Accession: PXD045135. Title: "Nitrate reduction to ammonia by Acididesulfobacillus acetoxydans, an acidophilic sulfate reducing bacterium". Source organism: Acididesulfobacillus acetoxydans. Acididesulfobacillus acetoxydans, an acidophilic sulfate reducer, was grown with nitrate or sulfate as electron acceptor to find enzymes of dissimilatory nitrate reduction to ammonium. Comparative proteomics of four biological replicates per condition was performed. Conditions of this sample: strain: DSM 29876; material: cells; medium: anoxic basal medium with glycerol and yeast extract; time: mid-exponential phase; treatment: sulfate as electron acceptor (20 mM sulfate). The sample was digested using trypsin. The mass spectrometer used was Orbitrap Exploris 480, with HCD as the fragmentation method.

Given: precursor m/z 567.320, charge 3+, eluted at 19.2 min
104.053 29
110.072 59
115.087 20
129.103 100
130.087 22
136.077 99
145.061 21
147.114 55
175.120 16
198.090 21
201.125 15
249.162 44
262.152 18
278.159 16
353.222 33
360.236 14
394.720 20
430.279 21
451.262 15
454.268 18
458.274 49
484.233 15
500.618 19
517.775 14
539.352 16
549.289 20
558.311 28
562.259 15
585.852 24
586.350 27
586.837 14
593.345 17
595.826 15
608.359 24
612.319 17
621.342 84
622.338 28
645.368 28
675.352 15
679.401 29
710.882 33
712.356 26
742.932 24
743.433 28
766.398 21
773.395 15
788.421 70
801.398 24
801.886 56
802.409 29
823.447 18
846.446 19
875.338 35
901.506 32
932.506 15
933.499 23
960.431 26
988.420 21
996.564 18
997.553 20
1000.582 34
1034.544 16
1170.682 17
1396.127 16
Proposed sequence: GSAGASVGIVLPTKAESR, 0.90
Modifications: none; Elemental formula: C72H126N22O25; Calculated monoisotopic mass: 1698.9264 Da; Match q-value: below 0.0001; Species: Acididesulfobacillus acetoxydans; Observed mass: 1698.938 Da; Order not fixed by the main ion series: G1-S2, G4-V7, G8-I9, P12-E16
Fragment ions:
  145.061 b2
  175.120 y1
  198.090 b3-H2O
  262.152 y2
  394.720 y7^2
  451.262 y8^2
  585.852 y11^2
  586.350 y11^2 isotope
  742.932 y15^2
  743.433 y15^2 isotope
  788.421 y7
  901.506 y8
  1000.582 y9
  1170.682 y11
Probable second peptide in the scan: RSTIYPQMVGHTIAVHDGRK [z=4] - y1 147.114, y3 360.236, b4 458.274, b5 621.342, y9 996.564